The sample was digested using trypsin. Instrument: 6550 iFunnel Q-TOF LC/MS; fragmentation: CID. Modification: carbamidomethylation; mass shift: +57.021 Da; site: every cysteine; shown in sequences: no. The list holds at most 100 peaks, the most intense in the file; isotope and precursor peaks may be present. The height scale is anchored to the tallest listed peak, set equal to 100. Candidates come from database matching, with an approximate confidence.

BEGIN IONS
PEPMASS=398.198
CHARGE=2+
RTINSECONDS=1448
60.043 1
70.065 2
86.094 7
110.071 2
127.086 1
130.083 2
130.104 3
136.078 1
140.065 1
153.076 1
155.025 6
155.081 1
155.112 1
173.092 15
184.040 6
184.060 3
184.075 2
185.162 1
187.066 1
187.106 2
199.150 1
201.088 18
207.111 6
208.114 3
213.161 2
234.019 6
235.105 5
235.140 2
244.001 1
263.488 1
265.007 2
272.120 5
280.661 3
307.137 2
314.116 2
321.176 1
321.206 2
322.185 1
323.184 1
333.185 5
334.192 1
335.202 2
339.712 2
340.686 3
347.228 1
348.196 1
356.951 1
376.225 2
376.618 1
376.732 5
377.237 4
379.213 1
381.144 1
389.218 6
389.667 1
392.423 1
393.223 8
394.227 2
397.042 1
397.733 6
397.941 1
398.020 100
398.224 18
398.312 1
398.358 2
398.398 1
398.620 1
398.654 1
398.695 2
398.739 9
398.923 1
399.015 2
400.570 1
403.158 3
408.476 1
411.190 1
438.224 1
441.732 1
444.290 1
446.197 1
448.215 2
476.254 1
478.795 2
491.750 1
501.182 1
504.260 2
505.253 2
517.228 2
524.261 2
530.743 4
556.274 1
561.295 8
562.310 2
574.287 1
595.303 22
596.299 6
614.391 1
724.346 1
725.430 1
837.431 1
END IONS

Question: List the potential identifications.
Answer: {"AEAMAFR": 0.90}

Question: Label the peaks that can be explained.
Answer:
mz,ion
173.092,a2
201.088,b2
272.120,b3
322.185,y2
393.223,y3
394.227,y3 iso1
403.158,b4
524.261,y4
595.303,y5
724.346,y6

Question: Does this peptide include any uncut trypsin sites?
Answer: None were missed.

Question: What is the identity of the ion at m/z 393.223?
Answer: Peak m/z 393.223 -> y3: the last 3 residues (AFR), charge 1+.

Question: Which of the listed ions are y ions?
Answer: y2, y3, y4, y5 and y6.